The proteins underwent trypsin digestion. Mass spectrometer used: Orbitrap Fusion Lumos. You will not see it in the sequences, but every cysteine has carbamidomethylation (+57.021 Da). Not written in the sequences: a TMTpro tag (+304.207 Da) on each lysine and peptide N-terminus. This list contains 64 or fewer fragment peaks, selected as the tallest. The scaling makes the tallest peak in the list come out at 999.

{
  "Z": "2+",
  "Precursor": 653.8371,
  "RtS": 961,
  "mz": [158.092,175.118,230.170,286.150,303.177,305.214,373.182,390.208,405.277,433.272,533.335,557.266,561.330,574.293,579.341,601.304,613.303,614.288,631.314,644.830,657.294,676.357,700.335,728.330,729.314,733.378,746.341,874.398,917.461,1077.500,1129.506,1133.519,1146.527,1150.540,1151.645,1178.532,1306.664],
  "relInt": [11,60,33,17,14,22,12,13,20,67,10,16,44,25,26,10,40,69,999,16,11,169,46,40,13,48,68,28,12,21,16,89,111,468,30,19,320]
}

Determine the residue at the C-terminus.
Arginine, i.e. R.

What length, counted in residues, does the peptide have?
Number of residues: 9.

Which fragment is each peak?
y6: 631.314
prec: 1306.664
b3: 676.357
y6-NH3: 614.288
y7: 746.341
b1: 433.272
y1: 175.118
b4: 733.378
b2: 561.330
y6-H2O: 613.303
y7-H2O: 728.330
y8: 874.398
y5: 574.293
tag ion: 305.214
a1: 405.277
y2-NH3: 286.150
y5-NH3: 557.266
prec-H2O^2+: 644.830
y2: 303.177
y3: 390.208
y7-NH3: 729.314
b6: 917.461
y3-NH3: 373.182
y1-NH3: 158.092
a2: 533.335

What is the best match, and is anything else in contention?
QQN(+0.98)GPSSQR (confidence 0.99)

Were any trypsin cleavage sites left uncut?
None were missed.

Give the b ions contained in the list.
b1, b2, b3, b4 and b6.